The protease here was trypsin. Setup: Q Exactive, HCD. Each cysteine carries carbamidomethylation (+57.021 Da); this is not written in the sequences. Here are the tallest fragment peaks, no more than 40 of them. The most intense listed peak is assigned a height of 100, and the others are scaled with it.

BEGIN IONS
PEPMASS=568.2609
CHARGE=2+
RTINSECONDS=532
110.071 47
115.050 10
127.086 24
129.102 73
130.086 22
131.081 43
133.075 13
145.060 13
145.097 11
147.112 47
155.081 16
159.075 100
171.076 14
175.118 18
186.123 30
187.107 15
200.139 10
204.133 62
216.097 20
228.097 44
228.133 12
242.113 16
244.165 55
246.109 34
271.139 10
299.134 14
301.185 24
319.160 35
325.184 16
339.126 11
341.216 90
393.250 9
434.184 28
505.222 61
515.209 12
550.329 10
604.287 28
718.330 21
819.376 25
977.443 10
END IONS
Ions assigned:
| m/z | ion |
|---|---|
| 147.112 | y(1) |
| 204.133 | y(2) |
| 319.160 | y(3) |
| 434.184 | y(4) |
| 505.222 | y(5) |
| 604.287 | y(6) |
| 718.330 | y(7) |
| 819.376 | y(8) |
| 977.443 | y(10) |
| 159.075 | b(2) |
| 246.109 | b(3) |
| 129.102 | y(1)-H2O |
| 130.086 | y(1)-NH3 |
| 186.123 | y(2)-H2O |
| 187.107 | y(2)-NH3 |
| 228.097 | b(3)-H2O |
| 299.134 | b(4)-H2O |
| 515.209 | b(6)-NH3 |
| 131.081 | a(2) |
| 145.060 | int GS |
| 216.097 | int TN |
Assignment: TGSATNVADN(+0.98)GK
Posterior probability: 99%
Modified residues: deamidation on N10 | Elemental formula: C44H74N14O21 | Monoisotopic mass: 1134.5153 Da | Mass error: -7.1 ppm | Explained intensity: 64% | Measured neutral mass: 1134.507 Da | Order not fixed by the main ion series: T1-G2